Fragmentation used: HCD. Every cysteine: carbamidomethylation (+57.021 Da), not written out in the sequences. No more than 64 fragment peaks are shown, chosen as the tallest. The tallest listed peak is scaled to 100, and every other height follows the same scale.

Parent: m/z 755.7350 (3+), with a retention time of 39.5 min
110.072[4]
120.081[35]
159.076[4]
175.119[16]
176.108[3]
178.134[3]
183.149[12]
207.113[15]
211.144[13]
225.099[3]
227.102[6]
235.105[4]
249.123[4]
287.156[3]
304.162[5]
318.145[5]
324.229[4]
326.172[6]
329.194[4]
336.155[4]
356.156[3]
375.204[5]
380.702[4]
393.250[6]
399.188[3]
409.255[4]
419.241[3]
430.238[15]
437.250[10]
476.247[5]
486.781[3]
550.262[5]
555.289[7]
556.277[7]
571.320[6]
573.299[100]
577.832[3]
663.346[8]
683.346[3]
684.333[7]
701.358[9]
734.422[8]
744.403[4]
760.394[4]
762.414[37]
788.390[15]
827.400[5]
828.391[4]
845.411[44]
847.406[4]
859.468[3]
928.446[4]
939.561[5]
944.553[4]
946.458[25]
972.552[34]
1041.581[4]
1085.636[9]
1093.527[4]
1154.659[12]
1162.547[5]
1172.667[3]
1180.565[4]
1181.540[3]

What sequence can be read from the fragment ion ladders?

Precursor m/z 755.7350, charge 3+, neutral mass 2264.183 Da.

y ladder from the C-terminus, baseline water + proton = 19.018:
y1 175.119: +156.101 = R
y2 304.162: +129.043 = E
y4 476.247: +172.085 = possibly A + T
y5 573.299: +97.052 = P
y6 701.358: +128.059 = Q
y7 788.390: +87.032 = S
y8 845.411: +57.021 = G
y9 946.458: +101.047 = T
y10 1093.527: +147.069 = F
y11 1180.565: +87.038 = S
The last y ion falls 1084.63 short of MH+, which corresponds to residues not identified by this step

Here is the b series, read from the N-terminus and starting from a proton (1.007):
b(n) 437.250: +436.243 = residues not identified by this step
b(n) 663.346: +226.096 = possibly E + P
b(n) 762.414: +99.068 = V
b(n) 859.468: +97.054 = P
b(n) 972.552: +113.084 = L/I
b(n) 1085.636: +113.084 = L/I
b(n) 1172.667: +87.031 = S

Together the steps give (436.243 Da)(226.096 Da)VPLLSFTGSQP(172.085 Da)ER, with each open stretch written as its mass. Mass does not tell L from I, so L stands for either.

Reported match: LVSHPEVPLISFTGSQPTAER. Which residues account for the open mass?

436.243: LVSH, 436.243 by calculation
226.096: PE, 226.095 by calculation
172.085: TA, 172.085 by calculation
Calculated mass 2264.180 Da; observed 2264.183 Da.

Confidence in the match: very strong
Identified fragments: y5 573.299 | y8 845.411 | b7 762.414 | immonium F 120.081 | b9 972.552 | y9 946.458 | y1 175.119 | y7 788.390 | b8^2 430.238 | int(PL) 211.144 | b11-H2O 1154.659 | int(PL-CO) 183.149 | b4 437.250 | b10 1085.636 | y6 701.358 | a7 734.422 | b6 663.346 | y6-NH3 684.333 | y5-NH3 556.277 | y5-H2O 555.289 | int(PEV) 326.172 | int(PE) 227.102 | y4 476.247 | int(SFT-H2O) 318.145 | y2 304.162 | y11-H2O 1162.547 | y8-H2O 827.400 | y11 1180.565 | int(FT) 249.123 | b7-H2O 744.403 | y10 1093.527 | a4 409.255 | y9-H2O 928.446 | immonium H 110.072 | int(SFT) 336.155 | a9 944.553 | int(PLI) 324.229 | y8-NH3 828.391 | int(TG) 159.076 | b11 1172.667 | b11-H2O^2 577.832 | int(SH) 225.099 | b4-H2O 419.241 | b8 859.468 | y5^2 287.156 | int(PTAE) 399.188 | y6-H2O 683.346 | b9^2 486.781